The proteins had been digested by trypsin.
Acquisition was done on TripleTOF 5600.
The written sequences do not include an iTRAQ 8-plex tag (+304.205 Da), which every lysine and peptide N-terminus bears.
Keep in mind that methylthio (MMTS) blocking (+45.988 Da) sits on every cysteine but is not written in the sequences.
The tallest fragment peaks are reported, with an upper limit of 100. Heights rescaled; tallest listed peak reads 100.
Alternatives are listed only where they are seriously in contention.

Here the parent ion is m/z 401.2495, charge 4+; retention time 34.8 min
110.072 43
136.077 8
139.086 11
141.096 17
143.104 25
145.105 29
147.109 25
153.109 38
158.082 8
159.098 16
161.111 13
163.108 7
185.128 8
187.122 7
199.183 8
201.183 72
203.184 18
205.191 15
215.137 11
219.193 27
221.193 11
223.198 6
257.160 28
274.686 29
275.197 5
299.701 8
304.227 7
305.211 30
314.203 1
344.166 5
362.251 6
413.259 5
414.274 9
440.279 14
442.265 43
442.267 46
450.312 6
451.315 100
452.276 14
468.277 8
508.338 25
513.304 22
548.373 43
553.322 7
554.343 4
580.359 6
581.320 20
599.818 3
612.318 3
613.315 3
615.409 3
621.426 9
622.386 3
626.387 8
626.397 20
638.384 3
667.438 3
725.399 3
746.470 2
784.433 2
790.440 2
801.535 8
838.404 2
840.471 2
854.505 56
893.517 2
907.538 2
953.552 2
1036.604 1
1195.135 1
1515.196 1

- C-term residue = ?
  Lysine (K).

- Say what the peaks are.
  110.072 immonium H, 257.160 b2++, 274.686 y2++, 305.211 cleaved tag, 414.274 a1, 442.267 b1, 451.315 y1, 468.277 b6-H2O++, 513.304 b2, 548.373 y2, 626.397 b3, 854.505 b5, 1036.604 b7-H2O

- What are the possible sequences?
  HALLDVTPK
ID confidence: 98%

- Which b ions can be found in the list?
  b1, b2, b3 and b5.

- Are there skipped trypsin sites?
  None present.

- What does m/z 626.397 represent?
  The ion b3 accounts for m/z 626.397: the first 3 residues (HAL), charge 1+.

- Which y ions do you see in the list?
  y1 and y2.